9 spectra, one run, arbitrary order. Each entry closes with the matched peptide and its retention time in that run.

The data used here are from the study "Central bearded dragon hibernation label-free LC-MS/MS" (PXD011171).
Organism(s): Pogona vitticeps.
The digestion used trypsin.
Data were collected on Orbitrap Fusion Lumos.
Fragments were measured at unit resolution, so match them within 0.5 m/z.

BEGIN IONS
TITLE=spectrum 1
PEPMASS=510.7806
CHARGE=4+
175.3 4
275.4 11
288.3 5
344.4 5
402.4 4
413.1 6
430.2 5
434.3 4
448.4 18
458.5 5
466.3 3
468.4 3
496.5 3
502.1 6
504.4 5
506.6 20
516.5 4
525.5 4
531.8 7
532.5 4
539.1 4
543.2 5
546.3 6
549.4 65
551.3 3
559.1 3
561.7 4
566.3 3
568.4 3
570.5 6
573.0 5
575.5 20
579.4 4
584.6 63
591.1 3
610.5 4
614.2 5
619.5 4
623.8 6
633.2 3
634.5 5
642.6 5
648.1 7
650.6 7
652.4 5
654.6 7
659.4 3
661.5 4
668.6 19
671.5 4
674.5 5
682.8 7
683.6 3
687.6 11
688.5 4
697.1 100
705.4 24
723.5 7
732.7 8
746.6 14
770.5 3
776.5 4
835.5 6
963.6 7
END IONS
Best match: GGSDLKIVRPGSPAGVTC(cam)IR
Confidence: 99%
Matched peaks: b15²⁺ (697.1); y4 (549.4); b12²⁺ (584.6); y6 (705.4); b12-H2O²⁺ or y16³⁺ (575.5); parent-H2O⁴⁺ (506.6); b14²⁺ (668.6); y3 (448.4); b16²⁺ (746.6); y6-H2O or b15-H2O²⁺ (687.6); y4²⁺ (275.4); y18²⁺ (963.6); y2 (288.3); b7 (671.5); y7 (776.5); y1 (175.3); b8 (770.5)
Retention time: 44.9 min

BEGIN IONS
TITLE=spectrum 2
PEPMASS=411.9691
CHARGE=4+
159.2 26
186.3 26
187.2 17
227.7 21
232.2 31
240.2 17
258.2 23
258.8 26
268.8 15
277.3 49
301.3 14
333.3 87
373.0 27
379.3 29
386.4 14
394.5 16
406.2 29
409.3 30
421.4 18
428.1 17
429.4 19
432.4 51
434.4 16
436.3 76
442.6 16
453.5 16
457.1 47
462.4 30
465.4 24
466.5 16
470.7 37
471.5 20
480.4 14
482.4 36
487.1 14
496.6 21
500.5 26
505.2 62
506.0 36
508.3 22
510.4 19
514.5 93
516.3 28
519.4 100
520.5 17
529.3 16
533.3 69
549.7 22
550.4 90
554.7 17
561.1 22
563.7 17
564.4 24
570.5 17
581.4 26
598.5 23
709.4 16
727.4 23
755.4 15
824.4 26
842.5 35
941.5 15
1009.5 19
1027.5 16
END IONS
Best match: GKDGETRPVSVSVGEK
Confidence: 99%
Matched peaks: y5 (519.4); b10²⁺ (514.5); y3 (333.3); y4 (432.4); b9²⁺ (470.7); b7²⁺ (373.0); b2 (186.3); b7-NH3 (727.4); b12-H2O²⁺ (598.5); y2-H2O (258.2); b8²⁺ (421.4); y5 M+1 (520.5); b10 (1027.5); y10²⁺ (529.3); b3 (301.3)
Retention time: 33.9 min

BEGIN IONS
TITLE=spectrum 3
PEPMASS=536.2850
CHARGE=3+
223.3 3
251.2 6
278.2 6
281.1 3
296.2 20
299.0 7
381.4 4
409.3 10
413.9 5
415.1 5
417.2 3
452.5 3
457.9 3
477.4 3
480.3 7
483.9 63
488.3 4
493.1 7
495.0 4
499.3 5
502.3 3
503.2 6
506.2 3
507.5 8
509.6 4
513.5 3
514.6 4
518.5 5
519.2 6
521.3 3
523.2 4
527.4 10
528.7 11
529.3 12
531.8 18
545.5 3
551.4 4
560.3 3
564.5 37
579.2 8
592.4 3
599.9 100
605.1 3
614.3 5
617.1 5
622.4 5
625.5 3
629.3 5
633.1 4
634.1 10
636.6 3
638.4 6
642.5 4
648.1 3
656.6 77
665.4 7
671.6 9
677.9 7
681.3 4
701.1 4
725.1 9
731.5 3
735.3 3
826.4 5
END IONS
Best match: SAHLAAAAAPAREASGR
Confidence: 99%
Matched peaks: y13²⁺ (599.9); y14²⁺ (656.6); y15³⁺ (483.9); y12²⁺ (564.5); b3 (296.2); y11²⁺ (528.7); b4 (409.3); y15²⁺ (725.1); b5 (480.3); y5 (519.2); b7 (622.4); b6 (551.4)
Retention time: 33.0 min

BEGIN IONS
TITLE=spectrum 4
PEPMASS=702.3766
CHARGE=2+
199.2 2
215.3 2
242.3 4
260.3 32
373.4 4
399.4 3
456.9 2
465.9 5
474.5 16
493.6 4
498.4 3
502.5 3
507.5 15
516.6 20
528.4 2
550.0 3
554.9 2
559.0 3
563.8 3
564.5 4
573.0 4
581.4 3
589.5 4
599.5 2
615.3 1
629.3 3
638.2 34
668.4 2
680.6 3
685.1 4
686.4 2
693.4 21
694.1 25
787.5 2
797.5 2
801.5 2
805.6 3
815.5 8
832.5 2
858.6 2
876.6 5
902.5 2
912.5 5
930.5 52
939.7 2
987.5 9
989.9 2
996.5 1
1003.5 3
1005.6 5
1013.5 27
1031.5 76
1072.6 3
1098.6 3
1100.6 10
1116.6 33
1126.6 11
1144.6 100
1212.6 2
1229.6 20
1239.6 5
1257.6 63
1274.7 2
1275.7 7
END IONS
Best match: ELREASEDTILK
Confidence: 90%
Matched peaks: b10 (1144.6); b9 (1031.5); b11 (1257.6); b8 (930.5); y11²⁺ (638.2); a10 (1116.6); y2 (260.3); b9-H2O (1013.5); parent-H2O²⁺ (693.4); a11 (1229.6); b9²⁺ (516.6); y4 (474.5); b9-H2O²⁺ (507.5); b10-H2O (1126.6); y9-H2O (987.5); b7 (815.5); y9 (1005.6); b11-H2O (1239.6); y8 (876.6); b8-H2O (912.5); y2-H2O (242.3); y5 (589.5); y3 (373.4); y7 (805.6); a9 (1003.5); b3 (399.4); b6 (686.4); b6-H2O (668.4); a8 (902.5); b7-H2O (797.5); y8-H2O (858.6); a2 (215.3); y11 (1274.7); b4 (528.4)
Retention time: 41.9 min

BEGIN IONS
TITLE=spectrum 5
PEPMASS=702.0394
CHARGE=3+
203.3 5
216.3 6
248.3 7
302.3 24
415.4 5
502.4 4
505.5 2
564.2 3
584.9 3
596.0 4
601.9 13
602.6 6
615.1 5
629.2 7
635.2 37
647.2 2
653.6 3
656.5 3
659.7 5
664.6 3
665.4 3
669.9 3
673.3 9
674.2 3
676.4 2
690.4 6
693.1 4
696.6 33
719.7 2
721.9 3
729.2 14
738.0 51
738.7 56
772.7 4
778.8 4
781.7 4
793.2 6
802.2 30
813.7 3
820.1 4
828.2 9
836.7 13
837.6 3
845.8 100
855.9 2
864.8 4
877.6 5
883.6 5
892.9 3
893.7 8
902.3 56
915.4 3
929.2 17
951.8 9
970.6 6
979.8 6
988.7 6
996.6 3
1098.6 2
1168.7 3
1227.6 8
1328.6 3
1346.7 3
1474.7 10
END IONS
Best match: SDVLSKPSQERPFKQETK
Confidence: 99%
Matched peaks: y14²⁺ (845.8); y15²⁺ (902.3); y12²⁺ (738.0); y13²⁺ (802.2); b3 (302.3); b16²⁺ (929.2); y12-H2O²⁺ (729.2); y15³⁺ (601.9); y14-H2O²⁺ (836.7); y12 (1474.7); y16²⁺ (951.8); y17³⁺ (673.3); b11 (1227.6); y2 (248.3); b17²⁺ (979.8); b4 (415.4); y7 (877.6); b2 (203.3); b5 (502.4); b15²⁺ (864.8); y4 (505.5)
Retention time: 36.3 min

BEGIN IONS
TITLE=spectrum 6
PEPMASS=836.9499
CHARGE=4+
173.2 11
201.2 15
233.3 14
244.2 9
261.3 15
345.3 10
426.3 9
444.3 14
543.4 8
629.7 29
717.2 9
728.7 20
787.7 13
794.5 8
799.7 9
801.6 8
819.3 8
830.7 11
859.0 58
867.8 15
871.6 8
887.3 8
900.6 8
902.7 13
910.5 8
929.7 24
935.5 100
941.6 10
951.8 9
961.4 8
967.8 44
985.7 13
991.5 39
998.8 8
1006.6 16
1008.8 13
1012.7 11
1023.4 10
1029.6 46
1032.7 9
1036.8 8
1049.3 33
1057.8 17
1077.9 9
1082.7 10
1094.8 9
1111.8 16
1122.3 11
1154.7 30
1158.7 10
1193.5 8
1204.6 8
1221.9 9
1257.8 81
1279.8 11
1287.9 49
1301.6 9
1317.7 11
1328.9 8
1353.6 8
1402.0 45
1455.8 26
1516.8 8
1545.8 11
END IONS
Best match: VTGADVPMPYAKVLEENC(cam)IPQVKDIIFAVK
Confidence: 99%
Matched peaks: y11 (1257.8); y22³⁺ (859.0); y22²⁺ (1287.9); y24²⁺ (1402.0); y28³⁺ (1049.3); y26³⁺ (1006.6); b2 (201.2); b5 (444.3); y23³⁺ (902.7); y17²⁺ (1008.8); y19²⁺ (1122.3); a2 (173.2); y29³⁺ (1082.7); y9 (1032.7); b5-H2O (426.3); b6 (543.4); b26³⁺ (961.4); y23²⁺ (1353.6)
Retention time: 65.7 min

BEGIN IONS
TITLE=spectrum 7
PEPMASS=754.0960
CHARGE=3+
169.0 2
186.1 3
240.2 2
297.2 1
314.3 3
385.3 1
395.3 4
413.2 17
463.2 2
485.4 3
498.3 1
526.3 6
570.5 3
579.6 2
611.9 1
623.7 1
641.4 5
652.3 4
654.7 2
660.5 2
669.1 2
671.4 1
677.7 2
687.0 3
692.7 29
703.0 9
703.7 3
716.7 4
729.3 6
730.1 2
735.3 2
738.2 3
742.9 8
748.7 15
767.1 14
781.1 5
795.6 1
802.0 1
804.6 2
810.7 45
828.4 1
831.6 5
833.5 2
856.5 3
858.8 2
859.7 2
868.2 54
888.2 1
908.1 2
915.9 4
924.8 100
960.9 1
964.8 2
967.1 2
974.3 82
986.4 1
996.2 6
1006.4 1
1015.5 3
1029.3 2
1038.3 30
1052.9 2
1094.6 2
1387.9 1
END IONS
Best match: GQKVLDSGAPIRIPVGPETLGR
Confidence: 99%
Matched peaks: y18²⁺ (924.8); y19²⁺ (974.3); y17²⁺ (868.2); y16²⁺ (810.7); y20²⁺ or y10 (1038.3); y20³⁺ (692.7); b4 (413.2); y15²⁺ (767.1); y13²⁺ (703.0); b5 (526.3); b6 (641.4); b4-H2O (395.3); b2 (186.1); b3 (314.3); b9 (856.5); b2-NH3 (169.0)
Retention time: 52.9 min

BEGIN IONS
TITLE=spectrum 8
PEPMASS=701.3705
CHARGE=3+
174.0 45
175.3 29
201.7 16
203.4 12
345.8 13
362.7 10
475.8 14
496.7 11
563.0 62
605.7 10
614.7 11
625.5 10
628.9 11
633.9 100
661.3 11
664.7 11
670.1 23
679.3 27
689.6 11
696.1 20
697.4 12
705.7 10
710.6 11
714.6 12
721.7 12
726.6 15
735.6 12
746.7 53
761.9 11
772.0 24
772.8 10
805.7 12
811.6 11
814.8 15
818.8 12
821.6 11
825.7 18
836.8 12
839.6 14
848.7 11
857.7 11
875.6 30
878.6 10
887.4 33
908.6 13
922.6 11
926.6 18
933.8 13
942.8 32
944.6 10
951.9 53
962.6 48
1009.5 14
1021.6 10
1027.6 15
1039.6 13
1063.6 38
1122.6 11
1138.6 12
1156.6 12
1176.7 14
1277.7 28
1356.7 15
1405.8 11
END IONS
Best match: SLETEHKTLTSEIASLQSK
Confidence: 99%
Matched peaks: y17²⁺ (951.9); y7 (746.7); y9 (962.6); y10 (1063.6); y16²⁺ (887.4); y17-H2O²⁺ (942.8); y8 (875.6); y12 (1277.7); b6-H2O or b12²⁺ (679.3); y14²⁺ (772.0); b12-H2O²⁺ (670.1); b12 (1356.7); b13-H2O²⁺ (726.6); b15²⁺ (814.8); y11 (1176.7); b8-H2O (908.6); b9 (1039.6); b13²⁺ (735.6); y15²⁺ (836.8); b6 (697.4); b15-H2O²⁺ (805.7); y13 (1405.8); b10-H2O (1122.6); b11²⁺ (614.7); b9-H2O (1021.6); y9-H2O (944.6)
Retention time: 52.1 min

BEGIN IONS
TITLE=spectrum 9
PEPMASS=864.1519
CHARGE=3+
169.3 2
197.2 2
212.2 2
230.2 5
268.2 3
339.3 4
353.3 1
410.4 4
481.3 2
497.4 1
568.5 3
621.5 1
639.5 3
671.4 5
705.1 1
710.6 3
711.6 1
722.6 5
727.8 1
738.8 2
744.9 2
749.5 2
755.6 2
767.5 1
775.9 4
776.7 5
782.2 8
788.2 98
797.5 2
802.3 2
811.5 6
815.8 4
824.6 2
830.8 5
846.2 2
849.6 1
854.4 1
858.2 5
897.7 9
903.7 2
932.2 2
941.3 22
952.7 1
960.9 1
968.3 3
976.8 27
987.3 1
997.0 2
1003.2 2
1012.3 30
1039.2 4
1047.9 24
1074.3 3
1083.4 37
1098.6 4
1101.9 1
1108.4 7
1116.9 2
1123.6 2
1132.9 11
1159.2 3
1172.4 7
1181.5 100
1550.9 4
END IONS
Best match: TKPVAAAASATAPAKRPASATPGQNKK
Confidence: 99%
Matched peaks: y25²⁺ (1181.5); y25³⁺ (788.2); y23²⁺ (1083.4); y21²⁺ (1012.3); y20²⁺ (976.8); y22²⁺ (1047.9); y19²⁺ (941.3); y24²⁺ (1132.9); y18²⁺ (897.7); y25-H2O²⁺ (1172.4); y16²⁺ (811.5); y23³⁺ (722.6); parent-H2O³⁺ (858.2); y6 (671.4); b2 (230.2); y15²⁺ (775.9); y15 (1550.9); y11 (1098.6); b7 (639.5); b8 (710.6); y23-H2O²⁺ (1074.3); b6 (568.5); y21-H2O²⁺ (1003.2); y19-H2O²⁺ (932.2); b8 M+1 (711.6)
Retention time: 31.0 min